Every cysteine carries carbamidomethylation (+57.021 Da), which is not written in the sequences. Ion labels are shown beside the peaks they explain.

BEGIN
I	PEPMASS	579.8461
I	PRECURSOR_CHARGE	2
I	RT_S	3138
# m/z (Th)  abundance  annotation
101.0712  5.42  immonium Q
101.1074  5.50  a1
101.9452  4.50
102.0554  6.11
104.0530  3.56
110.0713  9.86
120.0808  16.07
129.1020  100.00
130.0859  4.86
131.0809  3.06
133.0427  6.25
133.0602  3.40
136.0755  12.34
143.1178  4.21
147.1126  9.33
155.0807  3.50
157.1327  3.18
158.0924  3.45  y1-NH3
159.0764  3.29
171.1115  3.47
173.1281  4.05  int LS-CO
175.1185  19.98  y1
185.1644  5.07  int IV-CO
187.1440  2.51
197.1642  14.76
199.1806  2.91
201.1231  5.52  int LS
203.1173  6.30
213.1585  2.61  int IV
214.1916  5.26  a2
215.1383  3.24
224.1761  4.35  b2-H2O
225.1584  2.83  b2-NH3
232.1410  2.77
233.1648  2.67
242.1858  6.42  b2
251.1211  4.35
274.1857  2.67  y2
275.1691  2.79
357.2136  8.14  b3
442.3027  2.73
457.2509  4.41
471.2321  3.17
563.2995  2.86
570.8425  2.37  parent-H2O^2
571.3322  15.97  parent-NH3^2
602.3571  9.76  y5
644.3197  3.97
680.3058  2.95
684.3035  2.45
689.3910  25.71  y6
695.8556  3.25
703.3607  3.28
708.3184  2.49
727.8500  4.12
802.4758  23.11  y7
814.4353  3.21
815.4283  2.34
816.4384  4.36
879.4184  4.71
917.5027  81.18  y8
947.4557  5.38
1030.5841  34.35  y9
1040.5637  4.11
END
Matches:
1. KIDLSSQIVR	very high, 99%
PTMs: none
Elemental formula: C50H91N15O16
Error: +0.7 ppm
Bond coverage: 7 of 9
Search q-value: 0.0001
Source protein: Dolichyl-diphosphooligosaccharide--protein glycosyltransferase subunit 1 (AXG93_4476s1080, A0A176W6K3)
Protein positions: 38-47
Protein's organism: Marchantia polymorpha
Neutral mass: 1157.678 Da
Residues whose order the peaks leave open: S6-I8

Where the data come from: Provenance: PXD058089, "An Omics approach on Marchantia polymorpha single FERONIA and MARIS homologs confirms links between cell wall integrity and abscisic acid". Source organism: Marchantia polymorpha. Recorded for this sample: run type: fraction series; material: thallus with rhizoids; pooled conditions: Tak-1, Tak-2, Mpfer-1, Mpmri-1; extract: strong cation exchange fractionation; fraction: SCX fraction 8. Protein cleavage by trypsin. Fragmentation: HCD; instrument: Q Exactive Plus.